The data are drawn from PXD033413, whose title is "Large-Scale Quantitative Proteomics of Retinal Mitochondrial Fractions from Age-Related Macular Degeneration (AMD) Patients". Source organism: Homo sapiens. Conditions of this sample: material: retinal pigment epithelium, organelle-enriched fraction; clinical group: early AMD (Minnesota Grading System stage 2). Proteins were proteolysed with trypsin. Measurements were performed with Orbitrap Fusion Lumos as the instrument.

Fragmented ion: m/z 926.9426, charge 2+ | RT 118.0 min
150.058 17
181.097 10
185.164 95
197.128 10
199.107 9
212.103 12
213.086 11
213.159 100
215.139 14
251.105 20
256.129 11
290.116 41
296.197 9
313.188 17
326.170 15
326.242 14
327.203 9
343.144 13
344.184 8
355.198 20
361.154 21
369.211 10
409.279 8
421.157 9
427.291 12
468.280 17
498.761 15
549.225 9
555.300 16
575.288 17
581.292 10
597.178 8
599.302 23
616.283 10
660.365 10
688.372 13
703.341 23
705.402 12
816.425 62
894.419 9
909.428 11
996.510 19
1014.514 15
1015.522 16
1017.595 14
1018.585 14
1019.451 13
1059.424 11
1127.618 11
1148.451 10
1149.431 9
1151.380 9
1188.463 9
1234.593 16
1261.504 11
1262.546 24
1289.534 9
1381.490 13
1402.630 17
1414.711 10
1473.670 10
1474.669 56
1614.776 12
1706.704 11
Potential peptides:
1) IPSAVGYQPTLATDMGTM: very strong, 99%
Formula: C80H129N19O27S2
Monoisotopic mass: 1851.8747 Da
Precursor mass error: -2.2 ppm
Share of listed intensity explained: 30%
Backbone bonds with an ion: 9 of 17
Protein match: ATP synthase F(1) complex subunit beta, mitochondrial (ATP5F1B, P06576)
Organism: Homo sapiens
Termini: one end was not made by the enzyme
Order not shown by the fragments: I1-A4, G6-Y7, P9-T10, A12-D14, M15-G16
Fragment ions: 150.058: y1+; 251.105: y2+; 256.129: int. PSA; 290.116: y3-H2O+; 355.198: int. PSAV; 369.211: b4+; 421.157: y4-H2O+; 468.280: b5+; 599.302: int. PTLATD; 660.365: a7+; 688.372: b7+; 816.425: b8+; 996.510: b10-H2O+; 1014.514: b10+; 1015.522: b10+ 13C; 1019.451: y10-H2O+; 1127.618: b11+; 1414.711: b14+